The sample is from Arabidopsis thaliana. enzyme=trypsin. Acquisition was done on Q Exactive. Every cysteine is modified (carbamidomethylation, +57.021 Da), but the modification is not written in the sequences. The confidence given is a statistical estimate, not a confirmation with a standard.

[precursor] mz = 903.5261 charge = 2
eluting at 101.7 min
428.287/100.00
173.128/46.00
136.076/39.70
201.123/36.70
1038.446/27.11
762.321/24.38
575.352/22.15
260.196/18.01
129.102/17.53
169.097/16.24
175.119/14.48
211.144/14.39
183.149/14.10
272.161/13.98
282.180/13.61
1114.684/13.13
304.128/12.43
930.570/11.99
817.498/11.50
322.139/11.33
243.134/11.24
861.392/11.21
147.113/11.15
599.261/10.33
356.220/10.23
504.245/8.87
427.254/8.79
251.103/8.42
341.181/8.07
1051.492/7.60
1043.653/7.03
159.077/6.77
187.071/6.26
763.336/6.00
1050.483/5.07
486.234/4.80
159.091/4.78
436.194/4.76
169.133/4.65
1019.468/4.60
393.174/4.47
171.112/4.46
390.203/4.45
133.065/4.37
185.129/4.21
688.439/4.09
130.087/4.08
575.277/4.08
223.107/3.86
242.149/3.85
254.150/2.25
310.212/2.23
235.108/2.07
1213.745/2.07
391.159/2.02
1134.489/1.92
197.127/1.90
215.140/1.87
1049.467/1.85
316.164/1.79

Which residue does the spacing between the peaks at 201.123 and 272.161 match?
The difference is 71.038, which corresponds to alanine (A), residue mass 71.037.

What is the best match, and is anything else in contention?
SLASYAVALLELFPALK (99%)

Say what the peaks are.
129.102 [y1-18], 130.087 [y1-17], 136.076 [imm(Y)], 147.113 [y1], 159.077 [int(AS)], 169.097 [int(PA)], 171.112 [int(AV)], 173.128 [a2], 185.129 [int(LA)], 201.123 [b2], 215.140 [int(LE-28)], 223.107 [int(SY-28)], 235.108 [int(YA)], 242.149 [int(AVA)], 243.134 [int(LE)], 251.103 [int(SY)], 254.150 [b3-18], 260.196 [y2], 272.161 [b3], 282.180 [int(PAL)], 304.128 [int(ASY-18)], 316.164 [int(FPA)], 322.139 [int(ASY)], 341.181 [b4-18], 356.220 [int(LLE)], 390.203 [int(ELF)], 393.174 [int(ASYA)], 427.254 [int(ALLE)], 428.287 [y4], 504.245 [b5-18], 575.277 [b6-18], 575.352 [y5], 688.439 [y6], 817.498 [y7], 930.570 [y8], 1043.653 [y9], 1114.684 [y10], 1213.745 [y11]

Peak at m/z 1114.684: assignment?
The identity of the m/z 1114.684 peak is y10: the last 10 residues (ALLELFPALK), charge 1+.

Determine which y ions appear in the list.
y1, y2, y4, y5, y6, y7, y8, y9, y10 and y11.

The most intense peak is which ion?
You are looking at y4 at m/z 428.287, which corresponds to the last 4 residues (PALK), charge 1+.